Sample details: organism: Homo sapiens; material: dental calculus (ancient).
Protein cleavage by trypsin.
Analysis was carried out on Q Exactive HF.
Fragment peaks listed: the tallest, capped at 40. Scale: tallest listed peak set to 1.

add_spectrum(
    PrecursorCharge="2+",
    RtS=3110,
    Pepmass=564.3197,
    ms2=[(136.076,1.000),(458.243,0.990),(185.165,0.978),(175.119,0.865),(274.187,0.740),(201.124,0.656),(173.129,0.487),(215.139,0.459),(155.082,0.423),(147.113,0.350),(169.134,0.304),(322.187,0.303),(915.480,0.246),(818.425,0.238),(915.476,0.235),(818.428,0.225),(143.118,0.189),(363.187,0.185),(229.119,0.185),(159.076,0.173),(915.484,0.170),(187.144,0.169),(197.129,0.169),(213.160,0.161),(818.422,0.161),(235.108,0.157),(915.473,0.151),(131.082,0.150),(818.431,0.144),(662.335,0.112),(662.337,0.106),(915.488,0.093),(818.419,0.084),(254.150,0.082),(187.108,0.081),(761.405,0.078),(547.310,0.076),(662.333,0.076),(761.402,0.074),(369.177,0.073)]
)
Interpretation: VLPGVDAISEK
ID confidence: 99%
Modifications: none
Chemical formula: C50H86N12O17
Theoretical neutral mass: 1126.6234 Da
Intensity explained: 31%
Bonds covered: 7 of 10
Order not shown by the fragments: V1-L2, A7-I8, S9-E10
Ion assignments: y1 = 147.113; a2 = 185.165; b2 = 213.160; PGV internal = 254.150; y3 = 363.187; PGVD internal = 369.177; y9(2+) = 458.243; y5 = 547.310; y6 = 662.335; y7 = 761.405; y8 = 818.425; y9 = 915.476